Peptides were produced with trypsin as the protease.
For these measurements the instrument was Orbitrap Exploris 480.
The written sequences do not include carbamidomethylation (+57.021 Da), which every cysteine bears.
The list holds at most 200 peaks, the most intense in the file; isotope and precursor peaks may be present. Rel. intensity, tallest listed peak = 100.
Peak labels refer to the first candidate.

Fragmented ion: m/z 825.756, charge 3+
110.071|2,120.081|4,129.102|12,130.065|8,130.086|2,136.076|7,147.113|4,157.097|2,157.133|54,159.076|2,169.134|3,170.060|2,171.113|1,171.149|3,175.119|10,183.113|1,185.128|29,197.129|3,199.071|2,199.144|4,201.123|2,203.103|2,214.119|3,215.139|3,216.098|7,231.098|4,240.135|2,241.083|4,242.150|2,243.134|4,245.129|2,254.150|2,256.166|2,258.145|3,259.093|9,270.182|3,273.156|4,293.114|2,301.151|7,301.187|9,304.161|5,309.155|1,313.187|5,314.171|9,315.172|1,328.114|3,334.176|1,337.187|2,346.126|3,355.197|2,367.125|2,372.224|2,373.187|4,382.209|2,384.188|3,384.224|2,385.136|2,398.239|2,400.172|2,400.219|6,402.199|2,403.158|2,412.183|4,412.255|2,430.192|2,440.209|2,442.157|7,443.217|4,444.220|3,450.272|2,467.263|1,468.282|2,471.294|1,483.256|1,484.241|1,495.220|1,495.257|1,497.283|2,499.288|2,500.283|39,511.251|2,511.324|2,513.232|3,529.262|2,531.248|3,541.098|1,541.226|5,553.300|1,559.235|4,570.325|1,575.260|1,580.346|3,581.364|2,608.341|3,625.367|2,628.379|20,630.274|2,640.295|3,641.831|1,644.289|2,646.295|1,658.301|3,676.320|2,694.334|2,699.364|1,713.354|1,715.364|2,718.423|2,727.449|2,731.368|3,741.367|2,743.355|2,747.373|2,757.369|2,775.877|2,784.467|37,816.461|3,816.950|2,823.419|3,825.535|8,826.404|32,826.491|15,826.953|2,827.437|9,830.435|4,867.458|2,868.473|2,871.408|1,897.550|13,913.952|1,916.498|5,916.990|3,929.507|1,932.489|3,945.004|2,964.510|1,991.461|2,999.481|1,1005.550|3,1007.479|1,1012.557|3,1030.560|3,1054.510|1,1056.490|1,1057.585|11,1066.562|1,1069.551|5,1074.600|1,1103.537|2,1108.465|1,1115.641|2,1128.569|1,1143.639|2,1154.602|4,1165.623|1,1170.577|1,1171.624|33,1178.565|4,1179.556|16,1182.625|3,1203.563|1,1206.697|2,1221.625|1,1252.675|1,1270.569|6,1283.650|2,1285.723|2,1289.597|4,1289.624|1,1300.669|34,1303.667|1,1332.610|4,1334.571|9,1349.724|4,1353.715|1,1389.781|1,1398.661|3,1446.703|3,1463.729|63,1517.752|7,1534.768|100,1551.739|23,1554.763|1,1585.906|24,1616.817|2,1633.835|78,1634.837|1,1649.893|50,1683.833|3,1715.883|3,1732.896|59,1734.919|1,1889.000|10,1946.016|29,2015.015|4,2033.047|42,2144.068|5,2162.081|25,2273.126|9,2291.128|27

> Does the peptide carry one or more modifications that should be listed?
The answer is no.

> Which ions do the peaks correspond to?
175.119 y(1) +R, 304.161 y(2) +E, 500.283 y(4) +PV, 628.379 y(5) +K, 727.449 y(6) +V, 784.467 y(7) +G, 897.550 y(8) +I, 1057.585 y(9) +C, 1171.624 y(10) +N, 1300.669 y(11) +E, 1463.729 y(12) +Y, 1534.768 y(13) +A, 1633.835 y(14) +V, 1732.896 y(15) +V, 916.498 y(16)(2+) +V, 1889.000 y(17) +G, 945.004 y(17)(2+), 1946.016 y(18) +G, 2033.047 y(19) +S, 2162.081 y(20) +E, 2291.128 y(21) +E, 185.128 b(2) +AI, 314.171 b(3) +E, 443.217 b(4) +E, 644.289 b(7) +SGG, 743.355 b(8) +V, 483.256 y(4)-NH3, 384.224 y(7)-NH3(2+), 1154.602 y(10)-NH3, 1283.650 y(11)-NH3, 641.831 y(11)-H2O(2+), 1446.703 y(12)-NH3, 1517.752 y(13)-NH3, 1616.817 y(14)-NH3, 1715.883 y(15)-NH3, 964.510 y(18)-H2O(2+), 2144.068 y(20)-H2O, 2273.126 y(21)-H2O, 157.133 a(2), 715.364 a(8), 129.102 internal-GV-CO, 157.097 internal-GV, 169.134 internal-PV-CO, 171.113 internal-VA, 171.149 internal-VV-CO, 197.129 internal-PV, 199.144 internal-VV, 214.119 internal-GGV, 215.139 internal-IE-CO, 231.098 internal-EE-CO, 241.083 internal-EE-H2O, 243.134 internal-IE, 256.166 internal-GVV, 259.093 internal-EE, 270.182 internal-VVA, 293.114 internal-YE, 301.151 internal-SGGV, 313.187 internal-GGVV, 328.114 internal-EES-H2O, 334.176 internal-VAY, 346.126 internal-EES, 136.076 imm Y, 315.172 b(3) iso1, 444.220 b(4) iso1, 1634.837 y(14) iso1

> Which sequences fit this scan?
AIEESGGVVVAYENCIGVKPVER (prob. 99%)

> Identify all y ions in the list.
y1, y2, y4, y5, y6, y7, y8, y9, y10, y11, y12, y13, y14, y15, y16, y17, y18, y19, y20 and y21.

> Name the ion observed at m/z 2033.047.
The peak at m/z 2033.047 is y(19): the last 19 residues (SGGVVVAYENCIGVKPVER), charge 1+.

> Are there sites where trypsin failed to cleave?
Zero missed sites.

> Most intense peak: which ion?
At m/z 1534.768 the ion is y(13), which denotes the last 13 residues (AYENCIGVKPVER), charge 1+.